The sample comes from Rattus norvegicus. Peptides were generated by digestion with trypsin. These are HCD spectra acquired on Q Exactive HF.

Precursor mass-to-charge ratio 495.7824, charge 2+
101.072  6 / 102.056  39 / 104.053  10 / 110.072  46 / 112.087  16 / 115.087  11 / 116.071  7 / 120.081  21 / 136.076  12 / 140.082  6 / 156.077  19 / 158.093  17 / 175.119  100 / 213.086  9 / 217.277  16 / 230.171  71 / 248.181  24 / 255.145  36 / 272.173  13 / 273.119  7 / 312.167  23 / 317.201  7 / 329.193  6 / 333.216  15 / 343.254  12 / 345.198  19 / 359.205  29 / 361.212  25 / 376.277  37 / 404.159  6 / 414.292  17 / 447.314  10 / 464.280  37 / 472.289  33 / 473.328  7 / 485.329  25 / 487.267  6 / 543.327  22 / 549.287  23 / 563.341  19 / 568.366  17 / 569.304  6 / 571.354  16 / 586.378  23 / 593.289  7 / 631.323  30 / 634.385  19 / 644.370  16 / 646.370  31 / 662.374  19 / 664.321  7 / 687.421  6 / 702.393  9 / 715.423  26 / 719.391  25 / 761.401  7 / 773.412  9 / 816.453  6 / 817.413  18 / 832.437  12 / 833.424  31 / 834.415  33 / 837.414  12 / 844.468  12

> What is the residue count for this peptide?
Its length is 7 residues.

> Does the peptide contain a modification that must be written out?
Yes, modified as follows: a TMT 6/10/11-plex tag on the N-terminus.

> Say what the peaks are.
Imm-R-NH3 = 112.087 | Imm-F = 120.081 | y1-NH3 = 158.093 | y1 = 175.119 | cleaved tag = 230.171 | y2-NH3 = 255.145 | y2 = 272.173 | y3-NH3 = 312.167 | a1 = 317.201 | y3 = 329.193 | b1 = 345.198 | precursor-NH3^2 = 487.267 | b3 = 549.287 | b4-H2O = 644.370 | y6 = 646.370 | b4 = 662.374 | b5 = 719.391 | b6 = 816.453

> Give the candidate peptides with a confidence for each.
(tmt)-DFGLGPR - 99%
Apparently also in the isolation window: (tmt)-LAATEETAISPR, 3+, precursor 496.62. Ions: y3 = 359.205 | b2 = 414.292 | y4 = 472.289 | b3 = 485.329 | y5 = 543.327 | b4 = 586.378 | b5 = 715.423 | y7 = 773.412 | b6 = 844.468